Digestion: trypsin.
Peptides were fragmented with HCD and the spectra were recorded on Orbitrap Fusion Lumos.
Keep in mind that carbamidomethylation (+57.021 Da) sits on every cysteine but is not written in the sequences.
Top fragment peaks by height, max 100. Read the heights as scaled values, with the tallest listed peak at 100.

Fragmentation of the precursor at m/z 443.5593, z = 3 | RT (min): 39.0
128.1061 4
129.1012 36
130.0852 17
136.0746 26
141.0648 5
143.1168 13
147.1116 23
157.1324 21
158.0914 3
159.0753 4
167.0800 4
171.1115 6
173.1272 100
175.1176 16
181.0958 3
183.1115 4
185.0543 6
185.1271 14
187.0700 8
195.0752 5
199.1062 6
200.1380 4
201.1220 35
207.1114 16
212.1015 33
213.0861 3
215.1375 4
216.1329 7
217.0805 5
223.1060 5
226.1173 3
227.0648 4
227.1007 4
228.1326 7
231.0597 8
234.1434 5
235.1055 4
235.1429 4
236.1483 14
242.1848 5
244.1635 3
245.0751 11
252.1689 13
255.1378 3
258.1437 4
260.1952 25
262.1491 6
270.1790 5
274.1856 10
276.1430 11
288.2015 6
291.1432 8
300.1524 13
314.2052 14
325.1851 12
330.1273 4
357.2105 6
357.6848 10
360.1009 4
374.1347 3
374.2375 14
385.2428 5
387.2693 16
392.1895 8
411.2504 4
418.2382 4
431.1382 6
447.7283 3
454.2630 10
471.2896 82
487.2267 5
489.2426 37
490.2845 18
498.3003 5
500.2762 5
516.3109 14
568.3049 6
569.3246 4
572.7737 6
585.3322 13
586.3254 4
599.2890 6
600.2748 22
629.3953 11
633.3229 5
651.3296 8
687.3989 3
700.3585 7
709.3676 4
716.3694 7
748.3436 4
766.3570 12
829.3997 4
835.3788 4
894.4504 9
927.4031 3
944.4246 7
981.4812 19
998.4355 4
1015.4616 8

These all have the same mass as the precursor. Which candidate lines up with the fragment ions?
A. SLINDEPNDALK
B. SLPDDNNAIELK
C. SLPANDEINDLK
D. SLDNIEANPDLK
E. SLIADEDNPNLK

SLIADEDNPNLK (E).

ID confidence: near certain, 99%
What each peak is: 129.1012 y1-H2O | 130.0852 y1-NH3 | 147.1116 y1 | 173.1272 a2 | 183.1115 b2-H2O | 201.1220 b2 | 236.1483 y4++ | 242.1848 y2-H2O | 260.1952 y2 | 300.1524 int(IAD) | 314.2052 b3 | 325.1851 int(PNL) | 357.2105 y3-NH3 | 360.1009 int(DED) | 374.2375 y3 | 385.2428 b4 | 431.1382 int(ADED) | 454.2630 y4-NH3 | 471.2896 y4 | 568.3049 y5-NH3 | 585.3322 y5 | 700.3585 y6 | 829.3997 y7 | 927.4031 y8-NH3 | 944.4246 y8 | 998.4355 y9-NH3 | 1015.4616 y9